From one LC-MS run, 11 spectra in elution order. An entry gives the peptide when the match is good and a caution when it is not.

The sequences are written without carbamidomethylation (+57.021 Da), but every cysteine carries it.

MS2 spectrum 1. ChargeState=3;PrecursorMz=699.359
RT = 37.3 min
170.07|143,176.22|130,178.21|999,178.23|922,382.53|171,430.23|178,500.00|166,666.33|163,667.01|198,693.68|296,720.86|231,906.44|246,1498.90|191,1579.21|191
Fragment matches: 430.23 = y4, 720.86 = y12²⁺, 906.44 = y15²⁺ +NEQ, 693.68 = prec-NH3³⁺
Proposed peptide: VGKNEQGEPEDLK(gg)KPEGK (less likely); else VGKNEQGEPEDLKK(gg)PEGK (less likely)
Same sequence; the site is what is uncertain.

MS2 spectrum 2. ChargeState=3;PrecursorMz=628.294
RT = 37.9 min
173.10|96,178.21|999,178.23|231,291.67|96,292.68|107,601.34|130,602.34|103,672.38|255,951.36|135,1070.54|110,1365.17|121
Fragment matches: 601.34 = y5, 672.38 = y6 +A, 951.36 = b9-H2O
Proposed peptide: QHGDDASEEK(gg)AANQIR (about even)

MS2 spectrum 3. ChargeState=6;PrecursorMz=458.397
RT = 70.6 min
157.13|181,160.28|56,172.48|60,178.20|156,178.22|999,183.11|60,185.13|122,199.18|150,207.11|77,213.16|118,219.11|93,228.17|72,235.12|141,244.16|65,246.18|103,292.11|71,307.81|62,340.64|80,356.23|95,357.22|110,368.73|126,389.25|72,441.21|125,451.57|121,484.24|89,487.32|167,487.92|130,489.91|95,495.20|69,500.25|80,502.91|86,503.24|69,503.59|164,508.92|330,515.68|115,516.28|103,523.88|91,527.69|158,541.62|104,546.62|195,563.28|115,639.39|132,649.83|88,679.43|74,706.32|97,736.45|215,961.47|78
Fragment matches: 389.25 = y2 +K(gg)K, 639.39 = y4 +HL, 736.45 = y5 +P, 368.73 = y5²⁺, 451.57 = y10³⁺, 489.91 = y11³⁺ +D, 508.92 = y12³⁺ +G, 546.62 = y13³⁺ +I, 185.13 = b2 +LA, 961.47 = b8, 157.13 = a2
Proposed peptide: LAYMPHTFFIGDHANM(ox)FPHLK(gg)K (more likely than not); else LAYMPHTFFIGDHANM(ox)FPHLKK(gg) (less likely); else LAYM(ox)PHTFFIGDHANMFPHLK(gg)K (less likely)
Same sequence; the site is what is uncertain.
Protein's organism: Homo sapiens

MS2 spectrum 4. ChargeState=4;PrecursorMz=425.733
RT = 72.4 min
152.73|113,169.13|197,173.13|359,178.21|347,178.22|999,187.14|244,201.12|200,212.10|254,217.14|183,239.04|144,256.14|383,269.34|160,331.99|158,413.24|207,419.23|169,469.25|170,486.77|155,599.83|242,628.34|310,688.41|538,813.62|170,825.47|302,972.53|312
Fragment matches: 688.41 = y5, 825.47 = y6 +H, 413.24 = y6²⁺, 972.53 = y7 +F, 486.77 = y7²⁺, 628.34 = y9²⁺ +PW, 419.23 = y9³⁺, 201.12 = b2 +LS, 173.13 = a2
Proposed peptide: LSLMPWFHGK(gg)ITR (highly likely)
Protein's organism: Homo sapiens
Stretches of unproven order: L1-S2, L3-M4, P5-W6, G9-R13

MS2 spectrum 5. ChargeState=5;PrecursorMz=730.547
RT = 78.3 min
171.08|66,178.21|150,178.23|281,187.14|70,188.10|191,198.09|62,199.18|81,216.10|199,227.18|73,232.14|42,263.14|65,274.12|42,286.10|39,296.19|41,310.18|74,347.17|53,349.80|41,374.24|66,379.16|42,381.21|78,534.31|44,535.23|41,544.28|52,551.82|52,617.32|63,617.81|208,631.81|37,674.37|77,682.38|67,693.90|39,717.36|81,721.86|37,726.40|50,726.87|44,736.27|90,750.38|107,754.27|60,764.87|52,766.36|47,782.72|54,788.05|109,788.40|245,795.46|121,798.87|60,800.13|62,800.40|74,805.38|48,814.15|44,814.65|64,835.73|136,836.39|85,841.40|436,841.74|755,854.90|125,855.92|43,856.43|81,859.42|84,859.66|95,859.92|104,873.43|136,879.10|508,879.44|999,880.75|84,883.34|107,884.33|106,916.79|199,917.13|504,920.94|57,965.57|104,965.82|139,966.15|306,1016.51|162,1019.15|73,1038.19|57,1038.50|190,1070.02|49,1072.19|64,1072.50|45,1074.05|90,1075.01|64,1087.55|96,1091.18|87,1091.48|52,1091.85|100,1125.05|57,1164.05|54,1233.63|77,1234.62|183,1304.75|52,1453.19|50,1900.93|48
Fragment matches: 310.18 = y2 +YK, 381.21 = y3 +A, 682.38 = y6 +TTV, 795.46 = y7 +L, 965.57 = y9 +GL, 551.82 = y10²⁺ +H, 855.92 = y15²⁺, 1074.05 = y18²⁺ +GHK(gg), 788.05 = y20³⁺ +NT, 841.40 = y21³⁺ +C, 879.10 = y22³⁺ +L, 916.79 = y23³⁺ +L, 965.82 = y24³⁺ +F, 1019.15 = y25³⁺ +C, 216.10 = b2 +NT, 379.16 = b3 +Y, 754.27 = b7, 717.36 = y13-H2O²⁺, 198.09 = b2-H2O, 736.27 = b7-H2O, 883.34 = b8-H2O, 884.33 = b8-NH3, 188.10 = a2, 374.24 = int. FLL, 841.74 = y21³⁺ iso1, 856.43 = y15²⁺ iso1, 879.44 = y22³⁺ iso1, 917.13 = y23³⁺ iso1, 966.15 = y24³⁺ iso1
Proposed peptide: NTYGTGCFLLCNTGHK(gg)CVFSDHGLLTTVAYK (almost certain)
Stretches of unproven order: N1-T2, G4-G6, N12-T13, G14-K16, C17-D21, G23-L24, T26-V28, Y30-K31

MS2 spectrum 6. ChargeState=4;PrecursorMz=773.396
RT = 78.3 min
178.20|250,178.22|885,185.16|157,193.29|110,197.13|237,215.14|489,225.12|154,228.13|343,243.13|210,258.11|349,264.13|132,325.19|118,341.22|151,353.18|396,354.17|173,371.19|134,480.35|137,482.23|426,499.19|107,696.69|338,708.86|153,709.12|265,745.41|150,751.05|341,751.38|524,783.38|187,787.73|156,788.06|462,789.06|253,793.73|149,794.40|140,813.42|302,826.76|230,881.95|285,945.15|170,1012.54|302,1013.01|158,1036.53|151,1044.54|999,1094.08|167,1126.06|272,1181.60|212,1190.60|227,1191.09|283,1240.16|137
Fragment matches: 783.38 = y7, 813.42 = y13²⁺, 881.95 = y14²⁺ +H, 1044.54 = y17²⁺ +PVE, 696.69 = y17³⁺, 1126.06 = y18²⁺ +Y, 751.05 = y18³⁺, 793.73 = y19³⁺ +Q, 826.76 = y20³⁺ +V, 243.13 = b2 +EL, 371.19 = b3 +Q, 1012.54 = y17-CH4SO²⁺, 1181.60 = y19-NH3²⁺, 225.12 = b2-H2O, 353.18 = b3-H2O, 354.17 = b3-NH3, 482.23 = b4-H2O, 215.14 = a2, 197.13 = int. PV, 228.13 = int. VQ, 258.11 = int. QE, 341.22 = int. LVQ, 751.38 = y18³⁺ iso1
Proposed peptide: ELQELVQYPVEHPDK(gg)FLKFGM(ox)TPSK (about even); else ELQELVQYPVEHPDKFLK(gg)FGM(ox)TPSK (less likely); else ELQELVQYPVEHPDKFLKFGM(ox)TPSK(gg) (less likely)
Same sequence; the site is what is uncertain.
Protein's organism: Homo sapiens

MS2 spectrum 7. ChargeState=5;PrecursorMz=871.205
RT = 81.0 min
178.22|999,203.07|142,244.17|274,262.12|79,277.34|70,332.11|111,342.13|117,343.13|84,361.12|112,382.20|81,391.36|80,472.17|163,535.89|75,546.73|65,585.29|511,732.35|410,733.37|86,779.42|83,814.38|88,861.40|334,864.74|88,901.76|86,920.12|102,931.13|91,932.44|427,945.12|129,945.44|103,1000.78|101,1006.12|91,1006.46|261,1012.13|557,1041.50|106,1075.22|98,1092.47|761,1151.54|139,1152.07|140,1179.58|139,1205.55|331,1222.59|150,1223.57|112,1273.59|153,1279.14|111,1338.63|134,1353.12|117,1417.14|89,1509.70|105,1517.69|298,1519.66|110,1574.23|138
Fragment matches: 244.17 = y2 +PK, 585.29 = y5 +PDE, 732.35 = y6 +F, 861.40 = y7 +E, 932.44 = y8 +A, 1092.47 = y9 +C, 546.73 = y9²⁺, 1205.55 = y10 +L, 203.07 = b2 +SD, 901.76 = b23³⁺, 1517.69 = b26²⁺ +SED, 1012.13 = b26³⁺, 1574.23 = b27²⁺ +I, 343.13 = b4-H2O, 472.17 = b5-H2O, 332.11 = int. SED, 342.13 = int. PDE, 361.12 = int. CAE
Proposed peptide: SDGTETSTNLHQK(gg)LYYHVLGTDQSEDILCAEFPDEPK (highly likely)
Protein's organism: Homo sapiens
Stretches of unproven order: S1-D2, G3-Q23, S24-D26, P33-E35, P36-K37

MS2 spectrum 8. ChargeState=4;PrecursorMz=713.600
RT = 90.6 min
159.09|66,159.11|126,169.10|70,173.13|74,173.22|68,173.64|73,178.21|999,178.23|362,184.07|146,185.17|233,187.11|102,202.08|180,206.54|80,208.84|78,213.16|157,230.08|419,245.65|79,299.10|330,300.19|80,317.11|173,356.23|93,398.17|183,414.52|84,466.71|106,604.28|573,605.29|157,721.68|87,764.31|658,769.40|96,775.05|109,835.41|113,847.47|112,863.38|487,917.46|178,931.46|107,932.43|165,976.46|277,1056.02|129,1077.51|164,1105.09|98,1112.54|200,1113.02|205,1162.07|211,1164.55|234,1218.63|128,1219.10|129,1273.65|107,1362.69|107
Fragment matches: 604.28 = y5, 764.31 = y6 +C, 863.38 = y7 +V, 976.46 = y8 +L, 1077.51 = y9 +T, 1164.55 = y10 +S, 1112.54 = y18²⁺, 1162.07 = y19²⁺ +V, 775.05 = y19³⁺, 1218.63 = y20²⁺ +I, 230.08 = b2 +ND, 317.11 = b3 +S, 299.10 = b3-H2O, 398.17 = b4-H2O, 835.41 = b14-H2O²⁺, 202.08 = a2, 159.11 = int. SV-CO, 169.10 = int. SV-H2O, 185.17 = int. VI-CO, 187.11 = int. SV, 213.16 = int. VI, 300.19 = int. SVI
Proposed peptide: NDSVIVDTFHGLFK(gg)STLVCPECAK (highly likely)
Protein's organism: Homo sapiens
Stretches of unproven order: N1-D2, D7-K14, P20-K24

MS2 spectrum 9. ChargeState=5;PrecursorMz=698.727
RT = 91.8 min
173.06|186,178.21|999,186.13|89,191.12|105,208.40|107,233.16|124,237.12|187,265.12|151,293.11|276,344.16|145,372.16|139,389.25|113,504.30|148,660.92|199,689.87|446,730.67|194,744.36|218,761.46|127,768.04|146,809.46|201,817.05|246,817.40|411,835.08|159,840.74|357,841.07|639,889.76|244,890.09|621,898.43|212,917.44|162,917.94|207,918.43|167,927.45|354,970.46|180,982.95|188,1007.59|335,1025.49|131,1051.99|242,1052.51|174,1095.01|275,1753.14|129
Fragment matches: 389.25 = y2 +K(gg)K, 744.36 = y11²⁺, 917.44 = y15²⁺, 982.95 = y16²⁺ +M, 1095.01 = y18²⁺ +SH, 768.04 = y19³⁺ +I, 817.05 = y20³⁺ +F, 840.74 = y21³⁺ +A, 889.76 = y22³⁺ +F, 927.45 = y23³⁺ +L, 970.46 = y24³⁺ +E, 173.06 = b2 +DG, 841.07 = y21³⁺ iso1, 890.09 = y22³⁺ iso1, 917.94 = y15²⁺ iso1
Proposed peptide: DGSGTYELFAFISHMGTSTMSGHYICHIK(gg)K (about even); else DGSGTYELFAFISHMGTSTMSGHYICHIKK(gg) (about even)
Same sequence; the site is what is uncertain.
Protein's organism: Homo sapiens

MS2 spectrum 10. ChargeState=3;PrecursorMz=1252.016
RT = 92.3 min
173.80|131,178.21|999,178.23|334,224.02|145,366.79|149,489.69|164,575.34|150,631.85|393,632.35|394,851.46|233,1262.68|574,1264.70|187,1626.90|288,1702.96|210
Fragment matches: 1262.68 = y11, 631.85 = y11²⁺, 1626.90 = y15, 851.46 = b15²⁺, 632.35 = y11²⁺ iso1
Proposed peptide: K(gg)PVAGALDVSFNKFIPLSEPAPVPPIPNEQQLAR (about even); else KPVAGALDVSFNK(gg)FIPLSEPAPVPPIPNEQQLAR (less likely)
Same sequence; the site is what is uncertain.

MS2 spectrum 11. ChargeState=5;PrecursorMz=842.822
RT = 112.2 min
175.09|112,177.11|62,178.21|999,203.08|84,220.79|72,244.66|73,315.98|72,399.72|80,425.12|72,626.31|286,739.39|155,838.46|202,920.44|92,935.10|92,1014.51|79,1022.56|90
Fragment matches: 626.31 = y5, 739.39 = y6 +L, 838.46 = y7 +V, 1022.56 = y9 +AI, 203.08 = b2 +AM, 175.09 = a2
Proposed peptide: AMEVDERPTEQYSDIGGLDK(gg)QIQELVEAIVLPMNHK (about even)

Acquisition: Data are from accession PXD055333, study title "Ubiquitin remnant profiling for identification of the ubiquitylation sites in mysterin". Sampled organism(s): Homo sapiens. Sample details: strain: HEK293T; material: cells; genotype: mysterin wild type overexpression; extract: K-ε-GG ubiquitin remnant peptide enrichment. Proteins were proteolysed with trypsin. Fragment spectra were generated by HCD and measured on Orbitrap Fusion Lumos.